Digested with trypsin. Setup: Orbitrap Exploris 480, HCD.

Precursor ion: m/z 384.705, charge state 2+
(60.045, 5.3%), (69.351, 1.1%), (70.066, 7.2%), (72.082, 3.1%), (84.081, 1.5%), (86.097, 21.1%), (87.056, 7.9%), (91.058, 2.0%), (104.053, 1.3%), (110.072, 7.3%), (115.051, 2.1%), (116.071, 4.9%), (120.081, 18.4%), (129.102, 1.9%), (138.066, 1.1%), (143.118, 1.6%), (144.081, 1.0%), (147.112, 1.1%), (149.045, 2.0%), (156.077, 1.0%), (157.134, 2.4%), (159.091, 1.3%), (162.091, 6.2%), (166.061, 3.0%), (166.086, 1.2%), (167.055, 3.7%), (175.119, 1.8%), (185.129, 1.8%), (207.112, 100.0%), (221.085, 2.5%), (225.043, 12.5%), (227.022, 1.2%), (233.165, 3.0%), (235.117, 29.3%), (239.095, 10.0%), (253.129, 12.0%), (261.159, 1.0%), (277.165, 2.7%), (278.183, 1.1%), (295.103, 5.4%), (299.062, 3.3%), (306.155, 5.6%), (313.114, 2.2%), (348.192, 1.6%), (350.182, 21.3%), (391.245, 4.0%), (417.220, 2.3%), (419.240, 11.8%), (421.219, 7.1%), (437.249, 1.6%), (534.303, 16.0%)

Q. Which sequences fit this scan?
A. SFLAPHP
Probability: 0.99

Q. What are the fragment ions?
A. 60.045 -> a1, 70.066 -> P immonium, 86.097 -> L/I immonium, 110.072 -> H immonium, 116.071 -> y1, 120.081 -> F immonium, 157.134 -> internal-LA-28, 185.129 -> internal-LA, 207.112 -> a2, 233.165 -> internal-FL-28, 235.117 -> y2-18, 253.129 -> y2, 261.159 -> internal-FL, 306.155 -> internal-APH, 348.192 -> b3, 350.182 -> y3, 419.240 -> internal-LAPH, 421.219 -> y4, 534.303 -> y5

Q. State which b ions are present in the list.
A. b3.

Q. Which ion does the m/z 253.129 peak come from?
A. m/z 253.129: y2, the last 2 residues (HP), charge 1+.